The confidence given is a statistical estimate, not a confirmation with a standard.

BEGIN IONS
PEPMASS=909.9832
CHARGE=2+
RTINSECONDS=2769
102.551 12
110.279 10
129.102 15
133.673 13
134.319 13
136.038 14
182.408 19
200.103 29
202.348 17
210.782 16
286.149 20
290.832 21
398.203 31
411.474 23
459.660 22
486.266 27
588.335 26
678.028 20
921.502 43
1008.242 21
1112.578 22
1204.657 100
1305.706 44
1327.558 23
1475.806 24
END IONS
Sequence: AQGSGITPSVSFVLGAAEK
Chance of being right: 0.90
Elemental formula: C80H131N21O27 | Calculated mass: 1817.9523 Da | Matched intensity: 45% | Residues whose order the peaks leave open: A1-Q2, G3-S4, G5-I6, P8-V10, S11-V13, L14-K19
Assignments: 129.10 (y1-H2O); 200.10 (b2); 588.34 (y6); 921.50 (y9); 1204.66 (y12); 1305.71 (y13); 1475.81 (y15)

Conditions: Sample: Prevotella intermedia ATCC 25611 = DSM 20706. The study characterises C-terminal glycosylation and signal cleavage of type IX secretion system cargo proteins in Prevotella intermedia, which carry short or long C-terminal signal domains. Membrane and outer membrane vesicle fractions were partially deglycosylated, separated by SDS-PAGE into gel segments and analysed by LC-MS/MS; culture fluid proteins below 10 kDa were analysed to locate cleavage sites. Recorded for this sample: strain: ATCC 25611; medium: brain-heart infusion and tryptic soy broth with hemin, vitamin K and cysteine; time: 24 h growth. Protein cleavage by trypsin. Run on Orbitrap Fusion Lumos.